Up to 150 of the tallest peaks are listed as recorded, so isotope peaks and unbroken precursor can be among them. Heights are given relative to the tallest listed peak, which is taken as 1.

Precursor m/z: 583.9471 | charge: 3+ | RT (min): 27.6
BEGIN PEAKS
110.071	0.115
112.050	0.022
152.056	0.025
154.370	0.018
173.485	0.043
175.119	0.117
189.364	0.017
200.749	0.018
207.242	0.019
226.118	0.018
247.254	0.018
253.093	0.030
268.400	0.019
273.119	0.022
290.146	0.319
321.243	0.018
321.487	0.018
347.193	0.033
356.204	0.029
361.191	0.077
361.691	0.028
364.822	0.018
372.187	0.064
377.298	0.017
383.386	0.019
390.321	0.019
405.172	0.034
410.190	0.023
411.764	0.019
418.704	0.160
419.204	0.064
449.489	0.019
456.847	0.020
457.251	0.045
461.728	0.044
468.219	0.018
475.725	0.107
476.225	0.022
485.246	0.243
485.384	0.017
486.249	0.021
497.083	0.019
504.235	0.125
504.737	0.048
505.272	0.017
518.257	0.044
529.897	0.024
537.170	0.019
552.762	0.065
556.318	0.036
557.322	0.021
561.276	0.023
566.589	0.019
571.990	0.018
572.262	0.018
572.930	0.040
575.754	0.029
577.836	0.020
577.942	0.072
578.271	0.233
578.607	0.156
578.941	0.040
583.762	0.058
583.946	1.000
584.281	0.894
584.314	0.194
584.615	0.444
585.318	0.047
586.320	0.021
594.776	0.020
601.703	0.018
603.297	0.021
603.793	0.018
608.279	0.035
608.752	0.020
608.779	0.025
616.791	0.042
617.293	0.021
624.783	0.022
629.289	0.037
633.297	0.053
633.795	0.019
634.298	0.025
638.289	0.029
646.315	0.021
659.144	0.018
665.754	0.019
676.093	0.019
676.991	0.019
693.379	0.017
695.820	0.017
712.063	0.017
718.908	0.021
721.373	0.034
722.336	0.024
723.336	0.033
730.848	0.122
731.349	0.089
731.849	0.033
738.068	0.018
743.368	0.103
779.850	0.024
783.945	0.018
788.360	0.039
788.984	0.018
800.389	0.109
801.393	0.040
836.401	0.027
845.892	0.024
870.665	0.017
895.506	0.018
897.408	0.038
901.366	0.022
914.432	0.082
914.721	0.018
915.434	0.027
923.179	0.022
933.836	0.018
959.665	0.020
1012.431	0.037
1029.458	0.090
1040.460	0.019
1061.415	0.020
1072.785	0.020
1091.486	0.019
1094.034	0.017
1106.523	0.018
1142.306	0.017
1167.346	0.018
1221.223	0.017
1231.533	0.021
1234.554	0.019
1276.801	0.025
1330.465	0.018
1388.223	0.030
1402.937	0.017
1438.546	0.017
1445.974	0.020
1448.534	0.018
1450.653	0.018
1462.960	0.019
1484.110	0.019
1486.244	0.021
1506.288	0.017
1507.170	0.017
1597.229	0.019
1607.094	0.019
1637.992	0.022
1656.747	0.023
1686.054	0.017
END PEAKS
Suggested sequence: RAQEVHDNGPQLDDR
Chance of being right: 99%
Molecular formula: C70H112N26O27 | Calculated monoisotopic mass: 1748.8190 Da | Bonds covered: 11 of 14 | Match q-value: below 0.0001 | Precursor neutral mass: 1748.819 Da | Stretches of unproven order: R1-Q3, V5-H6
Interpreted peaks: y1 = 175.119; y2 = 290.146; y3 = 405.172; y4 = 518.257; y5 = 646.315; y6 = 743.368; y6++ = 372.187; y7 = 800.389; y8 = 914.432; y9 = 1029.458; y11++ = 633.297; b3 = 356.204; b4 = 485.246; b6 = 721.373; b6++ = 361.191; b7 = 836.401; b7++ = 418.704; b8++ = 475.725; b9++ = 504.235; b10++ = 552.762; b11++ = 616.791; b13++ = 730.848; b14++ = 788.360; y2-NH3 = 273.119; y5-NH3 = 629.289; y8-NH3 = 897.408; y9-NH3 = 1012.431; y11-NH3++ = 624.783; b4-NH3 = 468.219; b7-NH3++ = 410.190; b11-NH3++ = 608.279; b13-NH3++ = 722.336; b14-NH3++ = 779.850; a4 = 457.251; a6 = 693.379; parent-H2O+++ = 577.942; parent-NH3+++ = 578.271; parent+++ = 583.946; PQ internal = 226.118; HD internal = 253.093; H immonium = 110.071; b6++ isotope = 361.691; b7++ isotope = 419.204; b8++ isotope = 476.225; b4 isotope = 486.249; b9++ isotope = 504.737; parent-NH3+++ isotope = 578.607; parent-NH3+++ 2nd isotope = 578.941; parent+++ isotope = 584.281; parent+++ 2nd isotope = 584.615; b11-NH3++ isotope = 608.779; b11++ isotope = 617.293; y11++ isotope = 633.795; y11++ 2nd isotope = 634.298; b13++ isotope = 731.349; b13++ 2nd isotope = 731.849; y7 isotope = 801.393; y8 isotope = 915.434

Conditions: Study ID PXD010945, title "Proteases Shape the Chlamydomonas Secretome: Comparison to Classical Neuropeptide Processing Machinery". The sample is from Chlamydomonas reinhardtii. Sample details: material: soluble secretome of mating gametes; extract: SDS-PAGE gel slice, tryptic digest. Enzyme: trypsin. Instrument = Orbitrap Fusion.